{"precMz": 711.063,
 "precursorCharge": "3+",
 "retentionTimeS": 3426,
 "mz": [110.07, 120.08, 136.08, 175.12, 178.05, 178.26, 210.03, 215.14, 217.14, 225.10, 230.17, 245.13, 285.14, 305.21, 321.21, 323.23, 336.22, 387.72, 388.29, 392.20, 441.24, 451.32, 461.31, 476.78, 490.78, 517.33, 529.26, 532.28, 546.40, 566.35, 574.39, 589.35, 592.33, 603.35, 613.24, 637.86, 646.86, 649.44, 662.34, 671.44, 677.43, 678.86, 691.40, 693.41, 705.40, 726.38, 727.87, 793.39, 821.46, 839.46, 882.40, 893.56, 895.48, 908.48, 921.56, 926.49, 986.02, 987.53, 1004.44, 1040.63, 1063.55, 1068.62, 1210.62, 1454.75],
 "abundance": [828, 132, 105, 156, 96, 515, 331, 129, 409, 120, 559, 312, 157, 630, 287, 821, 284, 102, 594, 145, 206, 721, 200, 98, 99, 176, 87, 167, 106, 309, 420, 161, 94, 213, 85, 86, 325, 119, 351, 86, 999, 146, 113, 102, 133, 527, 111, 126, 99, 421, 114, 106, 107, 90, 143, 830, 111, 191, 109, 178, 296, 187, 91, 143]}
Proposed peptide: MIK[TMTpro]PFFHSLC[Carbamidomethyl]DK[TMTpro] 99%
Intensity explained: 56% | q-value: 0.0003 | From protein: Thioredoxin (Txn, P10639) | Protein's organism: Mus musculus | Measured neutral mass: 2130.167 Da
Fragment assignments: imm H 110.07; imm F 120.08; a2 217.14; internal HS 225.10; b2 245.13; internal FH 285.14; cleaved tag 305.21; internal PFF 392.20; y1 451.32; internal PFFH 529.26; y6²⁺ 532.28; internal IK[TMTpro] 546.40; y2 566.35; b7²⁺ 603.35; b8-H2O²⁺ 637.86; b8²⁺ 646.86; a3 649.44; b3 677.43; y3 726.38; y9²⁺ 727.87; y4-H2O 821.46; y4 839.46; a5 893.56; y5-H2O 908.48; b5 921.56; y5 926.49; a6 1040.63; y6 1063.55; b6 1068.62; y7 1210.62; y9 1454.75

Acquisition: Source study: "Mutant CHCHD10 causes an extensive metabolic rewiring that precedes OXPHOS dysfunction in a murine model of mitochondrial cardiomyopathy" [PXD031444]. The sample derives from Mus musculus. Experimental condition: material: heart. Proteolytic enzyme: trypsin. Spectra were acquired by HCD fragmentation; the instrument was Orbitrap Fusion Lumos.